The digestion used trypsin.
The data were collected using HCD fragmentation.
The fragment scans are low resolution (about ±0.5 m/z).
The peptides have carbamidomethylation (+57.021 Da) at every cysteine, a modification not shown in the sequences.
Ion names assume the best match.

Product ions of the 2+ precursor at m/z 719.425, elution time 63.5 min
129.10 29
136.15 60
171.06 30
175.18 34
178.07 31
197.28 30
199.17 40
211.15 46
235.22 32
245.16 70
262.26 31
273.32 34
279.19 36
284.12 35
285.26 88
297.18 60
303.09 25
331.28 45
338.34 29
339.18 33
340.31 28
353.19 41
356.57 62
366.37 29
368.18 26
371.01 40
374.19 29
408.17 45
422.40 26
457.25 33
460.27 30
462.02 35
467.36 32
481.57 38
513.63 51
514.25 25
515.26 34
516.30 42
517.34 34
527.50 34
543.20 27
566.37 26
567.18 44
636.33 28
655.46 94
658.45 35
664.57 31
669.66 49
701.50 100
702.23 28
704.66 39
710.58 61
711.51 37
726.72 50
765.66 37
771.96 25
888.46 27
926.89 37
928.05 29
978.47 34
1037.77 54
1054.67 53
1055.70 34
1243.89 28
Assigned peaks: y(1)-H2O 129.10, b(3) 285.26, y(3) 331.28, b(4)-H2O 366.37, y(7) 655.46, precursor-H2O++ 710.58, y(11) 1054.67, y(11) 13C 1055.70
Possible peptides:
1) QGVVQSIAGPAVIAK - 90%
Elemental formula: C64H112N18O19 | Calculated mass: 1436.8351 Da | Neutral mass: 1436.835 Da | Order not shown by the fragments: Q1-V3, Q5-A8, G9-V12, I13-K15